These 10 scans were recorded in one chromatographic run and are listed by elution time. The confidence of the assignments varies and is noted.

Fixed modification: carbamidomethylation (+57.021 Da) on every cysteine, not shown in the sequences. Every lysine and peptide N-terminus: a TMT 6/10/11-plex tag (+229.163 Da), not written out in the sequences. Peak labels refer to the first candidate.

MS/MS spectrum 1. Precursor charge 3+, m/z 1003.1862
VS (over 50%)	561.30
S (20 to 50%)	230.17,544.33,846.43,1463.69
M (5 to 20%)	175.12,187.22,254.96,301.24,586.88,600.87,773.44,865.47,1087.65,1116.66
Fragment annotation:
ion	m/z
y1	175.12
cleaved tag	230.17
a1	301.24
b7++	544.33
y5	561.30
b8++	600.87
y8	846.43
b7	1087.65
y14	1463.69
Likeliest peptide: VDKGTAGLAGTDGETTTQGLDGLSER
P(correct): 60%
Other candidates: none of these (40%)

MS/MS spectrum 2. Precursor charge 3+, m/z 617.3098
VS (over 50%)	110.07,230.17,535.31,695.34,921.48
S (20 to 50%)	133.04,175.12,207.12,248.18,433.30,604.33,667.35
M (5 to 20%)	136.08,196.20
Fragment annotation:
ion	m/z
imm. H	110.07
imm. C(cam)	133.04
imm. Y	136.08
y1	175.12
cleaved tag	230.17
b3	535.31
a4	667.35
b4	695.34
y9	921.48
Likeliest peptide: FGTCPHGGYGLGLER
P(correct): 90%
Bond coverage: 4 of 14
Species: Danio rerio
Residues whose order the peaks leave open: F1-T3, P5-H6, G7-E14

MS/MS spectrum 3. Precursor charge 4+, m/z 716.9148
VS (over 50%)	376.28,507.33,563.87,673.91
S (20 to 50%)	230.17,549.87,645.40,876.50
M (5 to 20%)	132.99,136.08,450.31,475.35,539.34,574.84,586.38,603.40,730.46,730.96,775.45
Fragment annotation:
ion	m/z
imm. Y	136.08
cleaved tag	230.17
y1	376.28
b5++	450.31
y2	475.35
b6++	507.33
b7++	563.87
y3-NH3	586.38
y3	603.40
b8++	645.40
b9++	673.91
b10++	730.46
b10++ 13C	730.96
y5	775.45
y6	876.50
Likeliest peptide: KAGIANLYGIAGSTNVTGDQVK
P(correct): 99%
Bond coverage: 11 of 21
Species: Danio rerio
Residues whose order the peaks leave open: K1-A5, A11-V16, G18-D19

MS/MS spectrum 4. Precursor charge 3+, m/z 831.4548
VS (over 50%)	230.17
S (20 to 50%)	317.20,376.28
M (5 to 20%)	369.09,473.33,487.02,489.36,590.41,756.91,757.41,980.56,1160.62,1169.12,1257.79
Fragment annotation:
ion	m/z
cleaved tag	230.17
b1	317.20
y1	376.28
y2	489.36
y3	590.41
b9++	756.91
b9++ 13C	757.41
y6	980.56
Likeliest peptide: SIYGNKFEDENFTLK
P(correct): 90%
Bond coverage: 5 of 14
Species: Danio rerio
Residues whose order the peaks leave open: I2-D9, E10-F12

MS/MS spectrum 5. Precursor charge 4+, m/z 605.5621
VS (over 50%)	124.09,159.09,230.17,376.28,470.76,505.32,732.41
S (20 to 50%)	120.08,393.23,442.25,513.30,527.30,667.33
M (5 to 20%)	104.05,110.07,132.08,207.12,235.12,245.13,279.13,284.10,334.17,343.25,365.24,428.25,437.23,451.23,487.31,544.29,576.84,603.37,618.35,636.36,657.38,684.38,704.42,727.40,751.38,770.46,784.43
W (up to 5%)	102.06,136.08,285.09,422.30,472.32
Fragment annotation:
ion	m/z
imm. E	102.06
imm. M	104.05
imm. H	110.07
imm. Y	136.08
imm. W	159.09
cleaved tag	230.17
a1	365.24
y1	376.28
b1	393.23
y2-H2O	487.31
y2	505.32
b8++	576.84
b3	603.37
y3-H2O	618.35
y3	636.36
b10++	684.38
a4	704.42
b4	732.41
y4	751.38
Likeliest peptide: YPIEHGIITNWDDMEK
P(correct): 99%
Bond coverage: 9 of 15
Residues whose order the peaks leave open: P2-I3, H5-I8, T9-N10, W11-D12

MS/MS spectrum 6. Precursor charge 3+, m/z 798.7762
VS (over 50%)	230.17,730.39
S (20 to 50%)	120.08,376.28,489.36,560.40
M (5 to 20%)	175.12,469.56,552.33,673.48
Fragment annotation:
ion	m/z
cleaved tag	230.17
y1	376.28
y2	489.36
y8++	552.33
y3	560.40
y4	673.48
b5	730.39
Likeliest peptide: GDLTNPYSTITAEEIAIK
P(correct): 90%
Bond coverage: 6 of 17
Species: Danio rerio
Residues whose order the peaks leave open: G1-N5, P6-I10, T11-E14

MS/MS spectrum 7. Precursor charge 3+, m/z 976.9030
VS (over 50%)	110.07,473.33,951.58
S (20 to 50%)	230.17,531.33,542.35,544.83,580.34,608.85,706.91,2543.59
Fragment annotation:
ion	m/z
imm. H	110.07
cleaved tag	230.17
y2	473.33
b3	542.35
b9++	544.83
b10++	580.34
b11++	608.85
b13-H2O++	706.91
b8	951.58
Likeliest peptide: VNVPVVGGHAGITIIPLISQCTPK
P(correct): 90%
Bond coverage: 6 of 23
Species: Danio rerio
Residues whose order the peaks leave open: V1-V3, P4-G8, I12-T22, P23-K24

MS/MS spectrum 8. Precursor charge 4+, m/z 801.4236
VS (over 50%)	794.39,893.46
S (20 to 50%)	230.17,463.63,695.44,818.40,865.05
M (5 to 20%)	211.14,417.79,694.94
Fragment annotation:
ion	m/z
PL internal	211.14
cleaved tag	230.17
y3++	417.79
b5	794.39
b6	893.46
Likeliest peptide: TYNADVPLVLMNSFNTDEDTKK
P(correct): 60%
Other candidates: none of these (40%)

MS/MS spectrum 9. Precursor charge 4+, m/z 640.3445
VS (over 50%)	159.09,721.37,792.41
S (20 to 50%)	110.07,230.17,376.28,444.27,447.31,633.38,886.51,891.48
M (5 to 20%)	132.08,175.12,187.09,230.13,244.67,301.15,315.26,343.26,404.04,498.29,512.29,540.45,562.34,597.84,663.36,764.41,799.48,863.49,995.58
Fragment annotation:
ion	m/z
imm. H	110.07
cleaved tag	230.17
a1	315.26
b1	343.26
y1	376.28
y2	447.31
b7++	512.29
y3	562.34
y4	633.38
b5	799.48
b6	886.51
Likeliest peptide: IVEIDSHIGCAMSGLIADAK
P(correct): 90%
Bond coverage: 8 of 19
Species: Danio rerio
Residues whose order the peaks leave open: V2-D5, I8-I16

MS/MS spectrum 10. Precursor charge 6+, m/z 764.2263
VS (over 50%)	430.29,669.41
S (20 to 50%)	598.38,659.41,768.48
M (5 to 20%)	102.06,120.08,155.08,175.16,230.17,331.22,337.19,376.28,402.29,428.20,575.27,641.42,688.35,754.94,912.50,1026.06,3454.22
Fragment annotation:
ion	m/z
imm. E	102.06
imm. F	120.08
PG internal	155.08
cleaved tag	230.17
b1	331.22
y1	376.28
a2	402.29
PGIC internal	428.20
b2	430.29
PGICF internal	575.27
b4	598.38
y3	659.41
b5	669.41
PGICFL internal	688.35
b6	768.48
y13++	912.50
y15++	1026.06
Likeliest peptide: TVPAAVPGICFLSGGQSEEEASLNLNAMNQLSLHRPWK
P(correct): 60%
Other candidates: none of these (40%)

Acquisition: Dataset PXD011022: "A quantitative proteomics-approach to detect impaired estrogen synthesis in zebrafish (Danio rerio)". The sample was sourced from Danio rerio. Conditions of this sample: material: liver; time: 21 days exposure. Protein cleavage by trypsin. Mass spectrometer: Q Exactive.